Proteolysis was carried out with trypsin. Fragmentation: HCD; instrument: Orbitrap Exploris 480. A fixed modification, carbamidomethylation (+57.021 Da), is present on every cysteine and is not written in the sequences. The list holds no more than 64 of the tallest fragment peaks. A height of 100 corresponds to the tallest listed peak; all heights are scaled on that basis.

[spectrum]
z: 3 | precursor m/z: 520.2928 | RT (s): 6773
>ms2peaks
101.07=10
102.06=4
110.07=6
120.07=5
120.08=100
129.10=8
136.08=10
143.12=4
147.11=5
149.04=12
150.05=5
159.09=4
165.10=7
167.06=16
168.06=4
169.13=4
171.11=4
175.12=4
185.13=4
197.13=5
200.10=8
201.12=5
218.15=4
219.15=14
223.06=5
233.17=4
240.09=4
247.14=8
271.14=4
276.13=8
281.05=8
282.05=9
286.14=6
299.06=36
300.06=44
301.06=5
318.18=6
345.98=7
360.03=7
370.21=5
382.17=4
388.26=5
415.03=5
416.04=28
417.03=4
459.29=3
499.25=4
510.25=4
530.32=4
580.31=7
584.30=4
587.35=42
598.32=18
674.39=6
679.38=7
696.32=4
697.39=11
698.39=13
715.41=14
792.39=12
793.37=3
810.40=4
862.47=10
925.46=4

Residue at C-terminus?
It is lysine (K).

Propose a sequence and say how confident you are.
QAIVDAVFQGAAAVAK
Certainty: 0.99

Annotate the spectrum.
101.07: a1; 120.08: immonium F; 129.10: y1-H2O; 143.12: internal AV-CO; 147.11: y1; 171.11: internal AV; 185.13: internal AI; 200.10: b2; 201.12: y2-NH3; 218.15: y2; 219.15: internal VF-CO; 247.14: internal VF; 271.14: internal GAAA; 276.13: internal FQ; 286.14: internal VDA; 318.18: internal AVF; 388.26: y4; 459.29: y5; 510.25: b5-NH3; 530.32: y6; 580.31: b6-H2O; 587.35: y7; 598.32: b6; 679.38: b7-H2O; 697.39: b7; 698.39: y8-NH3; 715.41: y8; 862.47: y9

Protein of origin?
Dipeptide binding component of ABC transporter (dppA, Q1ML81, Rhizobium johnstonii), residues 316 to 331; it is shared, with other genes numbering 8.

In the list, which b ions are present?
b2, b6 and b7.

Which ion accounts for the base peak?
m/z 120.08 represents immonium F, namely the immonium ion of phenylalanine.